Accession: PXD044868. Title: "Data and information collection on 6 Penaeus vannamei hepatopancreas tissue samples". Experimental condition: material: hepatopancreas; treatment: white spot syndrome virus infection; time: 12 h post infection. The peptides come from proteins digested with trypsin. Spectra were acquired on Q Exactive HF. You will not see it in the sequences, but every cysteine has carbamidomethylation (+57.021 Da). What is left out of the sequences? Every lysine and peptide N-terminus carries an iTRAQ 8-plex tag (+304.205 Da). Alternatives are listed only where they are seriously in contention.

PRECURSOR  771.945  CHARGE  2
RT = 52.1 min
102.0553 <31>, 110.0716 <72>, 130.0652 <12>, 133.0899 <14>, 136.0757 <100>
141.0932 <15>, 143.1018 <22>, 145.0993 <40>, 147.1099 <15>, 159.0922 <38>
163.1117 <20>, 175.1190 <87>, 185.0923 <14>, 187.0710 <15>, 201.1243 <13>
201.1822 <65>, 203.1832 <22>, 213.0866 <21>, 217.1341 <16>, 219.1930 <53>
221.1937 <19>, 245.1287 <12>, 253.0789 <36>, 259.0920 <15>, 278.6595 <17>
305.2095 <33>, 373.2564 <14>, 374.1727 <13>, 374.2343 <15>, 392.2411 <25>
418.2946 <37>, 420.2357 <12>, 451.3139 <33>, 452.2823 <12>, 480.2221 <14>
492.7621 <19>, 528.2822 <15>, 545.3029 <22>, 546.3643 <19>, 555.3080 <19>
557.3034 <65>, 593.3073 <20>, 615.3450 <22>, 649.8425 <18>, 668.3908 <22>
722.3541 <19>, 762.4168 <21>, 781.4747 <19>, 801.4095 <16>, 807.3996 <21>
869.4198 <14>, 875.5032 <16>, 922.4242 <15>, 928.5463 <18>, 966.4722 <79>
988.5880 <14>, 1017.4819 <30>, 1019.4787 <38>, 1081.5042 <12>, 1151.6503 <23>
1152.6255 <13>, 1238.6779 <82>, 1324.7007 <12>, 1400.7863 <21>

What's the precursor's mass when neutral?
1541.875 Da, where the mass equals 2 times (m/z − 1.00728).

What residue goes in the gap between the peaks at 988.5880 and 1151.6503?
Observed difference: 163.0623. Matching residue: tyrosine (Y). Residue mass: 163.0633.

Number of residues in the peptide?
10 residues in total.

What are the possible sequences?
SYLLFPTIER (very strong, 99%)

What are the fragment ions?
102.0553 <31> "immonium E", 110.0716 <72> "none", 130.0652 <12> "none", 133.0899 <14> "none", 136.0757 <100> "immonium Y"
141.0932 <15> "none", 143.1018 <22> "none", 145.0993 <40> "none", 147.1099 <15> "none", 159.0922 <38> "none"
163.1117 <20> "none", 175.1190 <87> "y1+", 185.0923 <14> "none", 187.0710 <15> "none", 201.1243 <13> "none"
201.1822 <65> "none", 203.1832 <22> "none", 213.0866 <21> "none", 217.1341 <16> "none", 219.1930 <53> "none"
221.1937 <19> "none", 245.1287 <12> "none", 253.0789 <36> "none", 259.0920 <15> "none", 278.6595 <17> "none"
305.2095 <33> "none", 373.2564 <14> "none", 374.1727 <13> "none", 374.2343 <15> "none", 392.2411 <25> "b1+"
418.2946 <37> "none", 420.2357 <12> "none", 451.3139 <33> "none", 452.2823 <12> "none", 480.2221 <14> "none"
492.7621 <19> "none", 528.2822 <15> "none", 545.3029 <22> "none", 546.3643 <19> "none", 555.3080 <19> "b2+"
557.3034 <65> "none", 593.3073 <20> "none", 615.3450 <22> "y5+", 649.8425 <18> "none", 668.3908 <22> "b3+"
722.3541 <19> "none", 762.4168 <21> "y6+", 781.4747 <19> "b4+", 801.4095 <16> "none", 807.3996 <21> "none"
869.4198 <14> "none", 875.5032 <16> "y7+", 922.4242 <15> "none", 928.5463 <18> "b5+", 966.4722 <79> "none"
988.5880 <14> "y8+", 1017.4819 <30> "none", 1019.4787 <38> "none", 1081.5042 <12> "none", 1151.6503 <23> "y9+"
1152.6255 <13> "none", 1238.6779 <82> "none", 1324.7007 <12> "none", 1400.7863 <21> "none"

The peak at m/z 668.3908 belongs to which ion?
The peak at m/z 668.3908 is assigned to b3+, which represents the first 3 residues (SYL), charge 1+.

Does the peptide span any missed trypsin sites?
Count: 0.

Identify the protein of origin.
Lipid droplet-associated hydrolase (C7M84_000622, A0A3R7MM91), residues 140 to 149.